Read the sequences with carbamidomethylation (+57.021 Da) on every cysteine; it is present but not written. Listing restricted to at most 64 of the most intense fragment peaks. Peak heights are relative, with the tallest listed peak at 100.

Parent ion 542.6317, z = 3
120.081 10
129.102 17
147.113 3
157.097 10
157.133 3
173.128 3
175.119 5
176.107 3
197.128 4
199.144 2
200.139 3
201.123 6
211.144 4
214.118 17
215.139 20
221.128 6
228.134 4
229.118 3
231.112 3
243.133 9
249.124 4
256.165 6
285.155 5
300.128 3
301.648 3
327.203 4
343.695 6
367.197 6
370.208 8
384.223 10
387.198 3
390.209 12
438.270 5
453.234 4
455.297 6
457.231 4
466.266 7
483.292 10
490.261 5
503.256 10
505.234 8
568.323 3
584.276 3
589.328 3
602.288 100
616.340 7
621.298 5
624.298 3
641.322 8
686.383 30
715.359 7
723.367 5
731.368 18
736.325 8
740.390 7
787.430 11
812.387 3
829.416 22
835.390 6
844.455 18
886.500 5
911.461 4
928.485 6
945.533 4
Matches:
* LENNAVVVTPVNQTK (prob. 99%)
Mods: none | Elemental formula: C70H120N20O24 | Calculated monoisotopic mass: 1624.8784 Da | Intensity explained: 28% | Bonds covered: 8 of 14 | Observed mass: 1624.873 Da
Labelled peaks: y_1-H2O = 129.102; y_1 = 147.113; a_2 = 215.139; b_2 = 243.133; internal NAV = 285.155; internal NNA = 300.128; y_6^2 = 343.695; internal NAVV = 384.223; y_4 = 490.261; y_5 = 589.328; b_6-NH3 = 624.298; b_6 = 641.322; y_6 = 686.383; b_7-NH3 = 723.367; b_7 = 740.390; y_7 = 787.430; y_8 = 886.500
Apparently also in the isolation window: FTVDAYPDR, charge 2, m/z 542.26; its peaks: y_1 = 175.119; b_2 = 249.124; y_3 = 387.198; y_5 = 621.298; y_6 = 736.325; y_7 = 835.390

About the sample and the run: Enzyme used for proteolysis: trypsin. MS/MS on Orbitrap Exploris 480, fragmentation by HCD.